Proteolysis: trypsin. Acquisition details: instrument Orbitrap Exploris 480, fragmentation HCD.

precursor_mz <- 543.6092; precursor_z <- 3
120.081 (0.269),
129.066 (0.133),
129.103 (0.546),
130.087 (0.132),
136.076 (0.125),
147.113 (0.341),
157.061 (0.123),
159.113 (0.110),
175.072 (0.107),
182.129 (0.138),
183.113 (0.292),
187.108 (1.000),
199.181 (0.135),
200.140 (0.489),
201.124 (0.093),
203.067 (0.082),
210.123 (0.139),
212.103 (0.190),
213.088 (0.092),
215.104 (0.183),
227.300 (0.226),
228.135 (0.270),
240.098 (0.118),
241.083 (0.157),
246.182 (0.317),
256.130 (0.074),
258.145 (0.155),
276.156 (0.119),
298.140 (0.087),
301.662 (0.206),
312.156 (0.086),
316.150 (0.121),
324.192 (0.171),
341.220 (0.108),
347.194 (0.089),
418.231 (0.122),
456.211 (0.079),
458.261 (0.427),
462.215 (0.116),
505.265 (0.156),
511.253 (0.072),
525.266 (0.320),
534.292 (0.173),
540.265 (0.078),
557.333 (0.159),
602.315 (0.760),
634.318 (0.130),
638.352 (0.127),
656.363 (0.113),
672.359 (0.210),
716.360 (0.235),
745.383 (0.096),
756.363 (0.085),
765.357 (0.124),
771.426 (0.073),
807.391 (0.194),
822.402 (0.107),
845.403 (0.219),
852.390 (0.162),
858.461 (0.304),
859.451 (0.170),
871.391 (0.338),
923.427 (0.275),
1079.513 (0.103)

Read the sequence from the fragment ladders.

Given a precursor m/z of 543.6092 and a charge of 3+, the neutral mass equals 1627.806 Da.

y series | from C-terminus | start H2O + H+ (19.018):
y1 147.113: +128.095 = K
y2 276.156: +129.043 = maybe E
y3 347.194: +71.038 = A
y4 418.231: +71.037 = A
y5 505.265: +87.034 = S
y6 602.315: +97.050 = P
y7 716.360: +114.045 = N
y8 845.403: +129.043 = E
Going from the last y ion to the whole peptide (MH+): 783.41 = an open gap

For the b series, read from the N-terminus and start from a proton (1.007):
b2 228.135: +227.128 = tentatively A + R, or L/I + N, or Q + V, order unknown
b3 341.220: +113.085 = L/I
b ion 656.363: +315.143 = an open gap

Between the cleavages of b 656.363 and y 845.403, by the precursor mass: 128.05 = Q

From these steps alone: <gap 227.128>L<gap 315.143>QENPSAA<gap 129.043>K. L stands for leucine or isoleucine, which have the same mass.

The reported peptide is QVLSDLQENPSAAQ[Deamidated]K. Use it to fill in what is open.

227.128 = QV (calculated 227.127)
315.143 = SDL (calculated 315.143)
129.043 = Q[Deamidated] (calculated 129.043)
Its calculated mass is 1627.805 Da, and the precursor gives 1627.806.

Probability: 99%
Interpreted peaks: 602.315 = y6 | 129.103 = y1-H2O | 200.140 = a2 | 147.113 = y1 | 525.266 = b5-H2O | 228.135 = b2 | 716.360 = y7 | 845.403 = y8 | 301.662 = y6 2+ | 324.192 = b3-NH3 | 505.265 = y5 | 258.145 = y2-H2O | 210.123 = b2-H2O | 130.087 = y1-NH3 | 638.352 = b6-H2O | 418.231 = y4 | 316.150 = LSD internal | 276.156 = y2 | 656.363 = b6 | 341.220 = b3 | 347.194 = y3 | 298.140 = LSD-H2O internal | 456.211 = PSAAQ[Deamidated] internal | 256.130 = PSA internal